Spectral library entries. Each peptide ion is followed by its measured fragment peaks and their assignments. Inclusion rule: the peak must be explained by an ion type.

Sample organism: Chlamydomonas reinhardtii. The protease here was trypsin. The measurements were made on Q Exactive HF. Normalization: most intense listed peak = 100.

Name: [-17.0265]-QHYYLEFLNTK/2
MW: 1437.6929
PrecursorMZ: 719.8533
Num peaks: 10
120.081 19 F immonium
129.102 17 y1-H2O
136.076 12 Y immonium
147.113 11 y1
221.103 23 a2
249.099 100 b2
362.202 30 y3
412.160 97 b3
575.222 75 b4
817.347 78 b6
Confidence: very high, 99%

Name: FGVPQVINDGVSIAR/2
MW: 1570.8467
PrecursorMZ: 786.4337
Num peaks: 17
175.119 3 y1
205.097 2 b2
325.186 7 internal VPQ
400.183 1 internal INDG
438.271 2 internal PQVI
446.272 2 y4
602.361 33 y6
634.852 6 y12²⁺
717.383 7 y7
814.407 6 y8-NH3
831.430 41 y8
927.491 7 y9-NH3
944.516 88 y9
1043.583 100 y10
1171.634 17 y11
1251.662 6 y12-NH3
1268.699 76 y12
Confidence: very high, 99%

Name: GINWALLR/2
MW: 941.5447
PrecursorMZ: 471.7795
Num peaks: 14
143.118 16 a2
159.091 1 W immonium
171.113 3 b2
175.119 10 y1
228.136 1 internal IN
271.176 5 y2-NH3
273.134 6 internal NW-CO
285.158 2 b3
288.200 5 y2
301.130 6 internal NW
401.288 10 y3
658.400 38 y5
755.417 27 y6-NH3
772.448 100 y6
Confidence: high, 90%

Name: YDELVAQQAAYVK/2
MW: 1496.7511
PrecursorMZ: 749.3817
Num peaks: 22
129.102 4 y1-H2O
136.076 8 Y immonium
147.113 6 y1
251.103 8 a2
279.097 25 b2
299.171 3 internal VAQ
306.143 2 internal AAY
358.160 11 internal DEL
390.126 4 b3-H2O
408.140 37 b3
409.242 9 y3
480.282 9 y4
489.277 10 y9²⁺
493.227 5 a4
521.223 10 b4
551.320 12 y5
679.366 8 y6
790.401 21 y7-NH3
807.446 10 y7
878.471 100 y8
977.530 51 y9
1219.687 18 y11
Confidence: very high, 99%